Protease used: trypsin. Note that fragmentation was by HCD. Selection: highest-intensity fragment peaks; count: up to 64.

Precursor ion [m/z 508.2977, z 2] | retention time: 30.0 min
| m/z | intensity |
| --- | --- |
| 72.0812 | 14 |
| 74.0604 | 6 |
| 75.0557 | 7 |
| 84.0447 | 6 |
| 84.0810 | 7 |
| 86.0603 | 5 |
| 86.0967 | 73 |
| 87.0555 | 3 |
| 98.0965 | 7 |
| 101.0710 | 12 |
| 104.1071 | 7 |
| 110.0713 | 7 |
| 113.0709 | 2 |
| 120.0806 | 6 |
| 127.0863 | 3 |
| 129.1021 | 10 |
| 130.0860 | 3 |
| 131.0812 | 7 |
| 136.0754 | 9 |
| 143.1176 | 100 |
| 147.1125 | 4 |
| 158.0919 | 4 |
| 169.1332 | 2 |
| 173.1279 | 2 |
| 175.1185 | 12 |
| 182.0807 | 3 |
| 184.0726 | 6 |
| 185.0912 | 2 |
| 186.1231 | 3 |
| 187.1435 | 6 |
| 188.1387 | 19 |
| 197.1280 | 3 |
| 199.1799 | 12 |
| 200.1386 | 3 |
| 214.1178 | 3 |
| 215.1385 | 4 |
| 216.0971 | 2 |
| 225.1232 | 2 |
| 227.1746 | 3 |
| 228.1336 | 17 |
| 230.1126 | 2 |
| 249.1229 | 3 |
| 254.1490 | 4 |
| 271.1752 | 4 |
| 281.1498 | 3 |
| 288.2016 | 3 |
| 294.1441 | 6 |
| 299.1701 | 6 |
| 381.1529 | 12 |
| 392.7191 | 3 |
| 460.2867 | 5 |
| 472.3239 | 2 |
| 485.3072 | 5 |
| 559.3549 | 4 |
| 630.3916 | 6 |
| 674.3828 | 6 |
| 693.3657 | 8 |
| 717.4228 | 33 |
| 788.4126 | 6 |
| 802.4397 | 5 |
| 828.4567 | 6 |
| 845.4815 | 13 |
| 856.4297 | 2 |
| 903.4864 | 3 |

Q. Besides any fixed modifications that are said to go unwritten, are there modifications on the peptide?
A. Yes, namely carbamidomethylation on the N-terminus.

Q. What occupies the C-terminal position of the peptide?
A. Arginine, symbol R.

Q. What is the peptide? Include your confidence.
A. [Carbamidomethyl]-IQSAVATLR
Certainty: high, 90%

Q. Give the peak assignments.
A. y1 (175.1185); y2 (288.2016); y4 (460.2867); y5 (559.3549); y6 (630.3916); y7 (717.4228); y8 (845.4815); b2 (299.1701); y1-NH3 (158.0919); y8-NH3 (828.4567); a1 (143.1176); a2 (271.1752); internal TL-CO (187.1435); internal TL-H2O (197.1280); internal TL (215.1385); internal QS (216.0971); imm V (72.0812); imm T (74.0604); imm Q-NH3 (84.0447); imm L/I (86.0967); imm Q (101.0710)

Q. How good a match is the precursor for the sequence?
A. The error is -1.3 ppm, given a calculated m/z of 508.2984.

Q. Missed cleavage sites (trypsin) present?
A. None present.

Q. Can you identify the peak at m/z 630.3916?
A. That peak, m/z 630.3916, is y6: the last 6 residues (AVATLR), charge 1+.

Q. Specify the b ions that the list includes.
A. b2.